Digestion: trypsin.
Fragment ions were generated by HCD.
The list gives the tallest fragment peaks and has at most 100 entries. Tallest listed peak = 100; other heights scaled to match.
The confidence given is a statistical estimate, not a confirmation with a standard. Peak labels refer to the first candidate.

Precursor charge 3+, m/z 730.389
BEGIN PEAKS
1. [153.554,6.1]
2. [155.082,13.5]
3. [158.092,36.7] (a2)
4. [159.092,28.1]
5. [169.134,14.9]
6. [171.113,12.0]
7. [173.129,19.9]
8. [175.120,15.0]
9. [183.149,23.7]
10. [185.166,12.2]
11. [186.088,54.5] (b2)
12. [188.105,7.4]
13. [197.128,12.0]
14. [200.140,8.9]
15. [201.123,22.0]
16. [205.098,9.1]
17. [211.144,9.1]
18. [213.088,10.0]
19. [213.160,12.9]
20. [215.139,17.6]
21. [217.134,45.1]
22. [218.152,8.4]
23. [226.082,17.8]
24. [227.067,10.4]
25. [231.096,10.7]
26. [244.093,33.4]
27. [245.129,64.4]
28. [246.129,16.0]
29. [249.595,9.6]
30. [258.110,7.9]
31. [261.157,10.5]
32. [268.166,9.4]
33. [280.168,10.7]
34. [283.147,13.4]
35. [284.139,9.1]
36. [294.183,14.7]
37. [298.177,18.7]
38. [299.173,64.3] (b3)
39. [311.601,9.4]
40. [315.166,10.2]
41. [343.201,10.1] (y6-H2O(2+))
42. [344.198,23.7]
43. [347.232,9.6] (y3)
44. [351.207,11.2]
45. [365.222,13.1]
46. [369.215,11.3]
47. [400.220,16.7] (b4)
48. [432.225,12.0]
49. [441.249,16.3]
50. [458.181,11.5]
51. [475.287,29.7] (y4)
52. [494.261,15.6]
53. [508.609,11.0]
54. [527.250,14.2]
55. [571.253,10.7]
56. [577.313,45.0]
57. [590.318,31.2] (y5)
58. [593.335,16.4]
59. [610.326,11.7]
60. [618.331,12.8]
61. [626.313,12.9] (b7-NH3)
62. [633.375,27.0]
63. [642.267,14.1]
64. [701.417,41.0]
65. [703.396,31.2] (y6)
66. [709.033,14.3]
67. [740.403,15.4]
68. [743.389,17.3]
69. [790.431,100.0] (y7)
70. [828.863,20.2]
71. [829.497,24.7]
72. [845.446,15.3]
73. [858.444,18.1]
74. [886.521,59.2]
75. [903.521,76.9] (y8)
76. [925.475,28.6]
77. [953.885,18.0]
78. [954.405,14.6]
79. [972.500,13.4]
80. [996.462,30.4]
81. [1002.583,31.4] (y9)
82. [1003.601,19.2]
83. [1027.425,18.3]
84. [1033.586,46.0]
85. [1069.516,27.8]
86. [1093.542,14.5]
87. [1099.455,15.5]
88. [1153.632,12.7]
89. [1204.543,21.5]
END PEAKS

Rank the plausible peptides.
NAITAATEAAC[+57.0215]LVLSIDQTVK
Est. probability: 99%
Other contenders: n/a
Apparently also in the isolation window: DQMTIAQEEIFGPVMTIIR [z=3] - 175.120 [y1], 244.093 [b2], 633.375 [y5], 829.497 [y7], 886.521 [y8], 1033.586 [y9]